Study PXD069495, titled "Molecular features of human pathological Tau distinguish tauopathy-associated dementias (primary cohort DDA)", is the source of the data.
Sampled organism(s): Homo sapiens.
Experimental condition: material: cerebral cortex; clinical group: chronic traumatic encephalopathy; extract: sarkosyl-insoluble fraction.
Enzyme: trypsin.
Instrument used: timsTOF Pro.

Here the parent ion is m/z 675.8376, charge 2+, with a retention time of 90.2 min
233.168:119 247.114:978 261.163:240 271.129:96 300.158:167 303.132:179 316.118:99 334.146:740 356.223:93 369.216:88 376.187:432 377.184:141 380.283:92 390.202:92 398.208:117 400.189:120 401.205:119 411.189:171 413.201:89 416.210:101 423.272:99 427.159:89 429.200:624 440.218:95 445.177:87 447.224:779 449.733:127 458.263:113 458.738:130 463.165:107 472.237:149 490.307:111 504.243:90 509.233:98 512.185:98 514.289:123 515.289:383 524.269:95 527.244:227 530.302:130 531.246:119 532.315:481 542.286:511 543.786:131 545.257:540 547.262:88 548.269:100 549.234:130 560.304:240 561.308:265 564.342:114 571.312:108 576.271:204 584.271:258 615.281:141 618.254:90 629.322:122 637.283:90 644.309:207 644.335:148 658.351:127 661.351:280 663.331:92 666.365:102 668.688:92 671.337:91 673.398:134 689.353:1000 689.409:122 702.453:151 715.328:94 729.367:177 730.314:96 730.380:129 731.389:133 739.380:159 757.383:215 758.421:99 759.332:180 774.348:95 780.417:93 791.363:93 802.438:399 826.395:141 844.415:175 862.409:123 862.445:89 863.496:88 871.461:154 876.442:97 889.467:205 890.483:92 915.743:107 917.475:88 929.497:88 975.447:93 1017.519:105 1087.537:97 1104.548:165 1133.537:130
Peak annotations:
mz,ion
233.168,a2
247.114,y2
261.163,b2
300.158,int LDA
303.132,int SQS
334.146,y3
376.187,b3
429.200,int DALE
445.177,y4-NH3
447.224,b4
532.315,a5
549.234,y5
560.304,b5
644.309,y6-H2O
671.337,b6-H2O
689.353,b6
774.348,y7-NH3
791.363,y7
802.438,b7
871.461,b8-H2O
889.467,b8
1017.519,b9
1087.537,b10-NH3
1104.548,b10
Sequence: FLDALELSQSPM
Confidence: near certain
Alternatives: n/a
Error: +5.1 ppm
Matched intensity: 43%
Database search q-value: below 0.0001
From protein: DNA-dependent protein kinase catalytic subunit (PRKDC, P78527)
Protein positions: 1746-1757
Observed mass: 1349.661 Da